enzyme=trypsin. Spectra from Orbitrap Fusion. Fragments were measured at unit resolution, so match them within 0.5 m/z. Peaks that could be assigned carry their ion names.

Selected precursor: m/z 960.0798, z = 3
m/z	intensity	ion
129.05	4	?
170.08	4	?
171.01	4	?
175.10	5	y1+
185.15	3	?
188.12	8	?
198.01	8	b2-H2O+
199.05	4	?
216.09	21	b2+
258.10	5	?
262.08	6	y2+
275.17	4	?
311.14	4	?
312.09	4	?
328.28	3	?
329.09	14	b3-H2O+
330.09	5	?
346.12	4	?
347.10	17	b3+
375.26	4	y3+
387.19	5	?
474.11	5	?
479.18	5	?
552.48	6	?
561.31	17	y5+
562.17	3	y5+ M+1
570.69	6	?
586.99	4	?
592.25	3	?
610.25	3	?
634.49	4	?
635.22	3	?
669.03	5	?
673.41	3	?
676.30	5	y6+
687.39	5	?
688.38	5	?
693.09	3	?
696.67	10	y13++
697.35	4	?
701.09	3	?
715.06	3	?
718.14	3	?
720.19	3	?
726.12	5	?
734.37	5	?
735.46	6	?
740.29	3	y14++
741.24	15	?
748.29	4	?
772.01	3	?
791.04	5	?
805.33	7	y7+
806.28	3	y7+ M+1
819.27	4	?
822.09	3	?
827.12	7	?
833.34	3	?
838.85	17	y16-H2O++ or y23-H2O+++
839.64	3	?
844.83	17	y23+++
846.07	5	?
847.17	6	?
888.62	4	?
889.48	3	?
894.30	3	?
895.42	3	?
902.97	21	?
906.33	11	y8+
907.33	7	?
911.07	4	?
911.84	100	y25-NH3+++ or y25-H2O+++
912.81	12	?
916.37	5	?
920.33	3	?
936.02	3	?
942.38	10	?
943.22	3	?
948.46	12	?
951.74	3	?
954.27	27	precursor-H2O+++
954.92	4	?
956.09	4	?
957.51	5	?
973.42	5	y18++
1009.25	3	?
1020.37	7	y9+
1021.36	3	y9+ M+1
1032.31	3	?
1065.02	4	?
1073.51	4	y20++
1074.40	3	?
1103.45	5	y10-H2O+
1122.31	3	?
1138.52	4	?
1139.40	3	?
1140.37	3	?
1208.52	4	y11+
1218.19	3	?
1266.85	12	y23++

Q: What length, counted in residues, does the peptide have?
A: Number of residues: 26.

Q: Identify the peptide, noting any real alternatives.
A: QSMPC[+57.0215]EEANHTNSPSSTNTEDSVLSR - near certain

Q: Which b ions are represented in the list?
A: b2 and b3.